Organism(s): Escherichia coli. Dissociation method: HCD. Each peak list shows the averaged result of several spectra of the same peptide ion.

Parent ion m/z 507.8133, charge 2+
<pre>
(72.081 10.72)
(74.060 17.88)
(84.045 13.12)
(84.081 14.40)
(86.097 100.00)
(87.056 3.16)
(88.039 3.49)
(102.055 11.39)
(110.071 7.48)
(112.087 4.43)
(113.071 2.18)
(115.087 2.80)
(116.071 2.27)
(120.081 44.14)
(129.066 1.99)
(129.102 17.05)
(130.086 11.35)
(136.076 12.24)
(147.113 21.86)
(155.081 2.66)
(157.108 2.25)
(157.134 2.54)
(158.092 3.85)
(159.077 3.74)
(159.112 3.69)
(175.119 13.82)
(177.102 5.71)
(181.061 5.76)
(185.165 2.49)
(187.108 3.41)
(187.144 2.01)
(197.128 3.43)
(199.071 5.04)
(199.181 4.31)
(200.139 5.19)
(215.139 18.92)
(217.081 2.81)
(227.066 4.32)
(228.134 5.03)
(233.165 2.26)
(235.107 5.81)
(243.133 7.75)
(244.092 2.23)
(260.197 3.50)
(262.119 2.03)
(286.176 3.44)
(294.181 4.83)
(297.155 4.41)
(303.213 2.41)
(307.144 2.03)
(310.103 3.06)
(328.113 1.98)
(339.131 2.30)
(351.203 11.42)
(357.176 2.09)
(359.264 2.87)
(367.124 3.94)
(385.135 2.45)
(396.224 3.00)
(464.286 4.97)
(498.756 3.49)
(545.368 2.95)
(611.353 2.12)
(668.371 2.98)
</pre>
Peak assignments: y1 at 147.113 | y2 at 260.197 | y3 at 359.264 | y5 at 545.368 | b2 at 243.133 | b3 at 357.176 | y1-H2O at 129.102 | y1-NH3 at 130.086 | a2 at 215.139 | internal-SVV at 286.176 | Imm-V at 72.081 | Imm-E-H2O at 84.045 | Imm-K-NH3 at 84.081 | Imm-L/I at 86.097 | Imm-N at 87.056 | Imm-E at 102.055
Proposed peptide: LENISVVIK (prob. 0.99)
Modified residues: none
Elemental formula: C46H83N11O14
Monoisotopic mass: 1013.6121 Da
Stretches of unproven order: L1-E2, S5-V6